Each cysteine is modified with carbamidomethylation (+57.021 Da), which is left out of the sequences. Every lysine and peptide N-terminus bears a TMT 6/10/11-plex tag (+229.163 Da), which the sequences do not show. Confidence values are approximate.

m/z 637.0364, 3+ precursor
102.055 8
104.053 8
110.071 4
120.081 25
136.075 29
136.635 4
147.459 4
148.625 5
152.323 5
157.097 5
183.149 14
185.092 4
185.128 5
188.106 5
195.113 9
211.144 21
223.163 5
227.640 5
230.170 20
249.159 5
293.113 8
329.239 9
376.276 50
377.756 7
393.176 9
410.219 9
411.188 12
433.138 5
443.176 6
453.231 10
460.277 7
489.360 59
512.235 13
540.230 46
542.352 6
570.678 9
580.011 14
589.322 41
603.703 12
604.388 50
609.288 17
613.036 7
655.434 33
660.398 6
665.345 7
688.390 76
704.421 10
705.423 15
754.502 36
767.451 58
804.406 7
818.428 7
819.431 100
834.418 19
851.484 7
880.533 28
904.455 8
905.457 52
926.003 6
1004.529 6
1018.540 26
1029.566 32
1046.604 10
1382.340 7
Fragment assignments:
mz,ion
376.276,y(1)
489.360,y(2)
604.388,y(3)
767.451,y(4)
880.533,y(5)
329.239,b(1)
460.277,b(2)
589.322,b(3)
688.390,b(4)
819.431,b(5)
1029.566,b(7)
660.398,a(4)
183.149,internal-PL-CO
211.144,internal-PL
102.055,imm E
104.053,imm M
136.075,imm Y
230.170,cleaved tag
ID: VMEVMPLLYDLK, 99%
PTMs: only the fixed ones; Formula: C83[13C]8H151N15[15N]2O22S2; Calculated mass: 1908.0870 Da; Precursor mass error: +0.2 ppm; Bonds covered: 10 of 11; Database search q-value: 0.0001; Protein's organism: Felis catus; Precursor neutral mass: 1908.087 Da; Residues whose order the peaks leave open: P6-L7

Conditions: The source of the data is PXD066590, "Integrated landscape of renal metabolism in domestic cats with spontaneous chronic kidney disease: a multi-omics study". This one is from Felis catus. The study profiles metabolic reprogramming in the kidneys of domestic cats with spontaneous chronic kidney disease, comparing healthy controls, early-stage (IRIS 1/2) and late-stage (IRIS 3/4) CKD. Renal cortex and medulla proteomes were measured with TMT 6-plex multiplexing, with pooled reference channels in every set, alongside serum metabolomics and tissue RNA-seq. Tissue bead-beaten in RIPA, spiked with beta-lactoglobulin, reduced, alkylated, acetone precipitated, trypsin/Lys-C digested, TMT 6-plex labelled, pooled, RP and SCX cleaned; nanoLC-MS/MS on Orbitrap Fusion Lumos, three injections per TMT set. Sample conditions: material: kidney medulla. The proteins had been digested by trypsin. Spectra from Orbitrap Fusion Lumos.